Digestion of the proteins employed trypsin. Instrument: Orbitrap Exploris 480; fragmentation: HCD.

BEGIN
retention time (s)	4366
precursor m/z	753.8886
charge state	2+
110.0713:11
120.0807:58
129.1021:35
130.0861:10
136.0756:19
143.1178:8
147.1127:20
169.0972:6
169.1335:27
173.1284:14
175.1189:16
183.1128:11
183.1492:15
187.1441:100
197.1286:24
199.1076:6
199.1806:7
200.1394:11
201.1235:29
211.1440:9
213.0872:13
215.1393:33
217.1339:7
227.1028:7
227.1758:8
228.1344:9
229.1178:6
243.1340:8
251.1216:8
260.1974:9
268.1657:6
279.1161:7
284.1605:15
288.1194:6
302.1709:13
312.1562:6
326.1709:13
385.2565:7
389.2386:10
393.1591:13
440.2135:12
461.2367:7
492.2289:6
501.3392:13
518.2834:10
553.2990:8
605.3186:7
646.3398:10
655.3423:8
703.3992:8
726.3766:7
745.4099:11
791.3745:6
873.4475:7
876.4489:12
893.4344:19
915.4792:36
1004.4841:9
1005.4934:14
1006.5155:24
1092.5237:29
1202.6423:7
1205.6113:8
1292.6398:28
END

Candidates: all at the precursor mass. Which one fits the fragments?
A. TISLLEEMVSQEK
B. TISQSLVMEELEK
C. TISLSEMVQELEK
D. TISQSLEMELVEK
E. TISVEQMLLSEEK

C - TISLSEMVQELEK.

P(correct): 98%
Assigned peaks: 129.10 y1-H2O; 130.09 y1-NH3; 147.11 y1; 187.14 a2; 197.13 b2-H2O; 215.14 b2; 284.16 b3-H2O; 302.17 b3; 389.24 y3; 518.28 y4; 646.34 y5; 745.41 y6; 876.45 y7; 1005.49 y8; 1092.52 y9; 1205.61 y10; 1292.64 y11
Probable co-eluting peptide: MFNVLGEPIDNLPDVNTELK (3+, m/z 753.38): 260.20 y2; 279.12 b2; 393.16 b3; 492.23 b4; 703.40 y6; 791.37 b7; 915.48 y8